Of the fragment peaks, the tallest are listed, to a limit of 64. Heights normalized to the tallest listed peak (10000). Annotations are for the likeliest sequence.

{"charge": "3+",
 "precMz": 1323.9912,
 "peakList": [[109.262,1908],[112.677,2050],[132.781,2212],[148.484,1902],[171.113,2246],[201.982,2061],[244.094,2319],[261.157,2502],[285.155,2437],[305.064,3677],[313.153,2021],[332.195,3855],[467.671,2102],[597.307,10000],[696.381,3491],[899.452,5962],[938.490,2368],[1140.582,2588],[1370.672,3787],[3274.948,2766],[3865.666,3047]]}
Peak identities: 261.16 [y3+]; 332.20 [y4+]; 597.31 [y6+]; 696.38 [y7+]; 938.49 [y9+]; 1140.58 [y11+]; 1370.67 [y13+]; 171.11 [b2+]; 285.16 [b3+]; 899.45 [b9+]; 244.09 [int(NE)]; 313.15 [int(TNP)]
Best candidate: AVNEETAALMLTNPNTLGLFEEQITEMAEIVHQAGGK
Conf.: very likely
Next best: none found
Formula: C171H277N45O59S2
Monoisotopic mass: 3968.9500 Da
Precursor mass error: +0.5 ppm
Cleavages seen: 10 of 36
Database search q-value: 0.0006
Taxon: Bacillus subtilis

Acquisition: The specimen is from Bacillus subtilis subsp. subtilis str. 168. Conditions of this sample: strain: 168. enzyme=trypsin. Instrument: Q Exactive.